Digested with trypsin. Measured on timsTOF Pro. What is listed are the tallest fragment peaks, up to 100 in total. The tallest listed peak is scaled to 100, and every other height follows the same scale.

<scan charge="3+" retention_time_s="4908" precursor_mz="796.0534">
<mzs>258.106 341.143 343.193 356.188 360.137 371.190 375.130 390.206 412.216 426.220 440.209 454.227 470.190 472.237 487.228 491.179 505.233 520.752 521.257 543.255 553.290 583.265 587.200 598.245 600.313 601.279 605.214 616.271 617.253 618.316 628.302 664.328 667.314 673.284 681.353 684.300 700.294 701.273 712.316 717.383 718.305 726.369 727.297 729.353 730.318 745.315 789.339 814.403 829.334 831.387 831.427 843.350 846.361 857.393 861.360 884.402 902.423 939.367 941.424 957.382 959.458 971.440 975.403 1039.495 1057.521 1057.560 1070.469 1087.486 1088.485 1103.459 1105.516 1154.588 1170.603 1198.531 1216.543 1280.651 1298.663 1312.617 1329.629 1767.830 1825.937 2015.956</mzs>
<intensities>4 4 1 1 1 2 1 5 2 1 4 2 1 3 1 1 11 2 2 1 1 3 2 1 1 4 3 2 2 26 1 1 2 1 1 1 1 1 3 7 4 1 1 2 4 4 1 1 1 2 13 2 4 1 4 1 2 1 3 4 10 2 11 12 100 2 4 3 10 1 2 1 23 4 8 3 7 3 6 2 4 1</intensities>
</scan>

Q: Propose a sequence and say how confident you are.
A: GEALTEEMNIQLPENVIDGSAR (very strong, 99%)

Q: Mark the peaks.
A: 1057.521 is y(10) | 618.316 is y(6) | 1170.603 is y(11) | 831.427 is y(8) | 975.403 is b(9) | 505.233 is y(5) | 1088.485 is b(10) | 1216.543 is b(11) | 717.383 is y(7) | 1298.663 is y(12) | 1329.629 is b(12) | 390.206 is y(4) | 1070.469 is b(10)-H2O | 341.143 is internal PEN | 1198.531 is b(11)-H2O | 861.360 is b(8) | 440.209 is internal PENV | 730.318 is b(7) | 258.106 is b(3) | 601.279 is b(6) | 712.316 is b(7)-H2O | 583.265 is b(6)-H2O | 1280.651 is y(12)-H2O | 472.237 is b(5) | 454.227 is b(5)-H2O | 521.257 is y(10)-NH3(2+) 13C | 520.752 is y(10)-NH3(2+) | 843.350 is b(8)-H2O | 371.190 is b(4) | 343.193 is a(4) | 2015.956 is y(18) | 487.228 is internal MNIQ | 814.403 is y(8)-NH3 | 553.290 is internal PENVI | 360.137 is internal TEE | 491.179 is internal TEEM | 375.130 is internal EMN | 356.188 is internal NIQ

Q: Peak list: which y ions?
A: y4, y5, y6, y7, y8, y10, y11, y12 and y18.

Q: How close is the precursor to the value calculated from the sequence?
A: m/z (calc) = 796.0567; error = -4.1 ppm.